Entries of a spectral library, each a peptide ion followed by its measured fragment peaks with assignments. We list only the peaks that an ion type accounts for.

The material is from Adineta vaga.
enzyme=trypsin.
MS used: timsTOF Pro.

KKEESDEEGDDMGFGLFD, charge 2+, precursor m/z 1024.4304
-----
  281.114   13 y2
  318.182   8 FGL internal
  451.220   9 y4
  515.285   12 b4
  598.289   46 y5
  655.313   15 y6
  717.343   15 b6
  786.346   13 y7
  799.322   14 b14++
  799.824   17 b14++ M+1
  818.831   8 b15-H2O++
  827.834   52 b15++
  846.387   25 b7
  875.854   6 b16-NH3++
  884.376   74 b16++
  884.874   100 b16++ M+1
  948.909   20 b17-H2O++
  949.398   11 b17-NH3++
  957.905   46 b17++
  958.408   91 b8-NH3
  975.434   7 b8
  1015.419   34 precursor-H2O++
  1032.441   7 b9
  1202.467   13 y11
  1393.544   9 b12
-----
Certainty: very high

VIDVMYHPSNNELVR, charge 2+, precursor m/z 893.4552
-----
  231.117   2 VM internal
  301.131   2 YH internal
  328.186   16 b3
  346.142   2 DVM internal
  394.182   2 VMY internal
  399.260   12 a4
  427.258   16 b4
  459.229   4 IDVM internal
  464.748   2 y8++
  509.207   6 DVMY internal
  516.315   2 y4
  524.271   3 y9-H2O++
  530.299   6 a5
  533.277   10 y9++
  558.298   15 b5
  614.809   4 y10++
  615.312   6 y10++ M+1
  680.330   10 y11++
  721.357   23 b6
  729.864   16 y12++
  744.400   2 y6
  787.378   19 y13++
  814.401   2 y7-NH3
  830.424   16 a7
  831.432   17 y7
  843.921   4 y14++
  858.418   40 b7
  884.447   8 precursor-H2O++
  884.944   9 precursor-NH3++
  911.453   2 y8-NH3
  928.485   100 y8
  1065.543   31 y9
  1228.604   14 y10
-----
Certainty: very high

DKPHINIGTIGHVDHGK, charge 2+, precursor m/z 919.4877
-----
  341.194   5 y3
  456.218   7 y4
  478.239   39 b4
  591.326   35 b5
  680.875   6 y13++
  705.370   7 b6
  740.900   8 y14-NH3++
  749.374   5 y7
  749.401   12 b14++
  797.928   72 y15++
  798.430   100 y15++ M+1
  817.924   19 b15++
  818.452   20 b7
  846.436   26 b16++
  861.977   31 y16++
  875.467   8 b8
  910.481   39 precursor-H2O++
  910.980   60 precursor-NH3++
  1002.509   6 y10-H2O
  1020.514   16 y10
  1146.635   5 b11
  1247.631   11 y12
-----
Certainty: very high